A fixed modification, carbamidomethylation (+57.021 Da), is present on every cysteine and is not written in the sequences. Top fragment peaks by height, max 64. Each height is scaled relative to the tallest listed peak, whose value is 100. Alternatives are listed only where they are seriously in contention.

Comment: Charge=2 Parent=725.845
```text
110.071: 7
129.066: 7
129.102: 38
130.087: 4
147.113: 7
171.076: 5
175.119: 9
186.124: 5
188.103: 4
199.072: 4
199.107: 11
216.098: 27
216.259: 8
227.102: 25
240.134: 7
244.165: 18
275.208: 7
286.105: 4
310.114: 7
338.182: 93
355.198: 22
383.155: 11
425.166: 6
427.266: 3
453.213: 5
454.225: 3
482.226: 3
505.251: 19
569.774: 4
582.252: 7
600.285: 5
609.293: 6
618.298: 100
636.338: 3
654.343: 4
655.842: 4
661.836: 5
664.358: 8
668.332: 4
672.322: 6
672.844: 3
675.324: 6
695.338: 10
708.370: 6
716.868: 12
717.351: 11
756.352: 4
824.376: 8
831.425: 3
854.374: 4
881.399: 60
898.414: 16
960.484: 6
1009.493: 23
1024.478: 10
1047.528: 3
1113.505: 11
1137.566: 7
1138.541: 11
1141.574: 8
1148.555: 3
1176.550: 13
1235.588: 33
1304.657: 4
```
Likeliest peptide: TNPEKGEIEDYR (prob. 0.99)
Mods: none; Elemental formula: C61H95N17O24; Theoretical neutral mass: 1449.6736 Da; Organism: Mus musculus; Order not shown by the fragments: none
Assigned peaks:
- 175.119: y1
- 186.124: internal KG
- 188.103: a2
- 199.072: b2-NH3
- 199.107: internal PE-CO
- 216.098: b2
- 227.102: internal PE
- 338.182: y2
- 355.198: internal PEK
- 425.166: b4-NH3
- 453.213: y3
- 505.251: y8^2
- 569.774: y9^2
- 582.252: y4
- 609.293: b6-H2O
- 618.298: y10^2
- 654.343: internal PEKGEI
- 675.324: y11^2
- 695.338: y5
- 756.352: b7
- 824.376: y6
- 881.399: y7
- 1009.493: y8
- 1113.505: b10
- 1138.541: y9
- 1235.588: y10

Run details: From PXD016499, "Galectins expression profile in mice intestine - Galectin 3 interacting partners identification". Sample species: Mus musculus. Sample conditions: strain: C57BL/6; material: jejunum enterocytes. Protease: trypsin. The experiment used HCD for fragmentation.